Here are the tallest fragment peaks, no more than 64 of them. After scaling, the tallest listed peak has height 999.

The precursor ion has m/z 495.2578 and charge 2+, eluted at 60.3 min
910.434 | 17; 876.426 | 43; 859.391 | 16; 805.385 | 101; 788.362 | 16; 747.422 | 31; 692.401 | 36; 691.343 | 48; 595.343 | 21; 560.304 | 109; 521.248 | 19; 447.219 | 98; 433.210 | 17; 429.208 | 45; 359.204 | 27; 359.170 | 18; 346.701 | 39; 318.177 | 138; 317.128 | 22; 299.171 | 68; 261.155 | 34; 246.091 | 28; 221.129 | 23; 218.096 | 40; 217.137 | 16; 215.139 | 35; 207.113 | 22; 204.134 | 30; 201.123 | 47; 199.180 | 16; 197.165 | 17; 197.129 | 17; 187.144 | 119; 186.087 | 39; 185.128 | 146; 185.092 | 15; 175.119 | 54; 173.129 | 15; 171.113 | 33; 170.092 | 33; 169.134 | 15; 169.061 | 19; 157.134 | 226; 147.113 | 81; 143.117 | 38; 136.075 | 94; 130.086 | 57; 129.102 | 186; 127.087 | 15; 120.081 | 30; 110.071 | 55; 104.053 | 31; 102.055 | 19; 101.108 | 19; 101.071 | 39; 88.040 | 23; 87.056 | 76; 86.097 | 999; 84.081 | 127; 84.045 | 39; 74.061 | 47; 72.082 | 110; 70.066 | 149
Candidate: LANMLEGGGK (prob. 0.99)
Mods: none
Formula: C41H72N12O14S
Calculated mass: 988.5012 Da
Error: -0.1 ppm
Intensity explained: 69%
Backbone bonds with an ion: 9 of 9
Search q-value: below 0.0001
Stretches of unproven order: none
Peak annotations: y1+ at 147.113, y2+ at 204.134, y3+ at 261.155, y4+ at 318.177, y5+ at 447.219, y6+ at 560.304, y7+ at 691.343, y8+ at 805.385, y9+ at 876.426, b2+ at 185.128, b3+ at 299.171, y1-H2O+ at 129.102, y1-NH3+ at 130.086, y5-H2O+ at 429.208, y8-NH3+ at 788.362, y9-NH3+ at 859.391, a2+ at 157.134, int AN at 186.087, int NM-CO at 218.096, int NM at 246.091, int ANM at 317.128, imm. E-H2O at 84.045, imm. K-NH3 at 84.081, imm. L/I at 86.097, imm. N at 87.056, imm. K at 101.108, imm. E at 102.055, imm. M at 104.053

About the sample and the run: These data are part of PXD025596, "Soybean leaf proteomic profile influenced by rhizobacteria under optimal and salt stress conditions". The sample under study is from Glycine max. Sample conditions: material: leaf; setting: growth chamber, vermiculite; time: 28 days after planting. The digest was prepared with trypsin. Data acquired on Q Exactive HF.